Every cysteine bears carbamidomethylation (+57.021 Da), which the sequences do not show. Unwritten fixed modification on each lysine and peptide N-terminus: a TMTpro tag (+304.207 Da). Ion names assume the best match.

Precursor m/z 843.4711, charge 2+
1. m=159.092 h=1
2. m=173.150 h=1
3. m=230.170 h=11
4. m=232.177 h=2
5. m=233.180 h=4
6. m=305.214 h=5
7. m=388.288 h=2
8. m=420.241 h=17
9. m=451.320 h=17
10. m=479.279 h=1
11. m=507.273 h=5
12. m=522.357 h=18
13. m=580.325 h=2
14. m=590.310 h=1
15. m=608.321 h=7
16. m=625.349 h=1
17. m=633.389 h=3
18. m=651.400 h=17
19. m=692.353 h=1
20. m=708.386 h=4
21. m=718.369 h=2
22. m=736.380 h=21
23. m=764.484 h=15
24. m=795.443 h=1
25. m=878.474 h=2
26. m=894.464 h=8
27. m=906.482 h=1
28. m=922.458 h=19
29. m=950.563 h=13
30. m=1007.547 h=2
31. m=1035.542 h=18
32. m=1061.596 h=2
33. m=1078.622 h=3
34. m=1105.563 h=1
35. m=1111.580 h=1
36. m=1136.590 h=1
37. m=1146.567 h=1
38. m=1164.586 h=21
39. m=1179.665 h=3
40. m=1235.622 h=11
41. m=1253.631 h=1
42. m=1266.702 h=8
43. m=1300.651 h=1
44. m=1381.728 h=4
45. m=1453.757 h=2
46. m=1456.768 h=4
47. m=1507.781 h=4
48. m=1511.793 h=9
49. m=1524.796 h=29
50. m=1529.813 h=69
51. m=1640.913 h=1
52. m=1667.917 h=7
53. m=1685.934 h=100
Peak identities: 451.320 is y1 +K, 522.357 is y2 +A, 651.400 is y3 +E, 764.484 is y4 +L, 950.563 is y5 +W, 1078.622 is y6 +Q, 1179.665 is y7 +T, 1266.702 is y8 +S, 420.241 is b1 +D, 507.273 is b2 +S, 608.321 is b3 +T, 736.380 is b4 +Q, 922.458 is b5 +W, 1035.542 is b6 +L, 1164.586 is b7 +E, 1235.622 is b8 +A, 633.389 is y3-H2O, 1061.596 is y6-NH3, 590.310 is b3-H2O, 718.369 is b4-H2O, 1146.567 is b7-H2O, 479.279 is a2, 580.325 is a3, 708.386 is a4, 894.464 is a5, 1007.547 is a6, 1136.590 is a7, 1685.934 is prec, 159.092 is imm W, 305.214 is cleaved tag
Putative peptide: DSTQWLEAK
Match confidence: 0.99
Modified residues: only the fixed ones
Monoisotopic mass: 1684.9281 Da
Error: -0.3 ppm
Matched intensity: 68%
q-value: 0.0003
From protein: Dystrophin-like (LOC103067867, A0A9F2R3D7)
Residues: 585-593
Precursor neutral mass: 1684.928 Da

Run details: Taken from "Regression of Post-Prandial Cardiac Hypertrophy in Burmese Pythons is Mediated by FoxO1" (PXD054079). Sample origin: Python bivittatus. Recorded for this sample: material: heart ventricle tissue; mixed: pooled feeding timepoints (TMT multiplex). Protein digestion was performed with trypsin. Source instrument: Q Exactive HF-X. The software merged each recognised isotope cluster into one peak at charge 1.